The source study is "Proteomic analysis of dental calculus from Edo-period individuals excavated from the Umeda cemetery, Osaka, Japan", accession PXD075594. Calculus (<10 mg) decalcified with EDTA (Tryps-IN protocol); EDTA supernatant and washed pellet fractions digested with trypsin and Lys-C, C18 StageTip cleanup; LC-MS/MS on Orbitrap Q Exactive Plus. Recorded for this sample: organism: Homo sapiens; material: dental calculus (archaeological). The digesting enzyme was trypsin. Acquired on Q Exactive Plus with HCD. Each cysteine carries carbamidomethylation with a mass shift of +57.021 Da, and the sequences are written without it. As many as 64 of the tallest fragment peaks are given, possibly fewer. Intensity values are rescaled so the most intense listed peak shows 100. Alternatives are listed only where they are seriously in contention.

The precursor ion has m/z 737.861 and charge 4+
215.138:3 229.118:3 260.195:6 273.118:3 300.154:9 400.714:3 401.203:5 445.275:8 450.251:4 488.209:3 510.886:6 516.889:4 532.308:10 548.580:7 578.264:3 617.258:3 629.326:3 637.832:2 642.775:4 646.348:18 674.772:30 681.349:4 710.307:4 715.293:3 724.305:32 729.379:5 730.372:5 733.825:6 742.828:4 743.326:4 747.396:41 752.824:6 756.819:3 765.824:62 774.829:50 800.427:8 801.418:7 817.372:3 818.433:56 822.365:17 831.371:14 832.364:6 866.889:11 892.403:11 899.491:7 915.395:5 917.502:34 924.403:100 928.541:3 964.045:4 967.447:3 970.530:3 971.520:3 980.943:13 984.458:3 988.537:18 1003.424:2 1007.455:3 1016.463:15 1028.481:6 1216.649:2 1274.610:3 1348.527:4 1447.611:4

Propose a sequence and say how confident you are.
TM(+15.99)TSHRSGETEDVTIADLAVATNSGQIK
Confidence: 99%

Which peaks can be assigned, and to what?
215.138 TI internal
229.118 DL internal
260.195 y2
273.118 SGQ internal
300.154 IAD internal
400.714 y8-H2O++
401.203 y8-NH3++
445.275 y4
450.251 y9-H2O++
516.889 b14+++
532.308 y5
578.264 b16+++
617.258 b11++
629.326 y6-NH3
646.348 y6
674.772 b12++
724.305 b13++
729.379 y7-H2O
730.372 y7-NH3
747.396 y7
765.824 b14-H2O++
774.829 b14++
800.427 y8-H2O
818.433 y8
822.365 b15-H2O++
831.371 b15++
866.889 b16++
899.491 y9-H2O
915.395 b17-H2O++
917.502 y9
924.403 b17++
970.530 y10-H2O
971.520 y10-NH3
980.943 b18++
988.537 y10
1003.424 b9
1007.455 b19-H2O++
1016.463 b19++
1216.649 y12
1348.527 b12
1447.611 b13

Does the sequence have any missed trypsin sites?
Uncut after R6; total 1.

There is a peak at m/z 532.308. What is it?
The identity of the m/z 532.308 peak is y5: the last 5 residues (SGQIK), charge 1+.

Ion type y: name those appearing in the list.
y2, y4, y5, y6, y7, y8, y9, y10 and y12.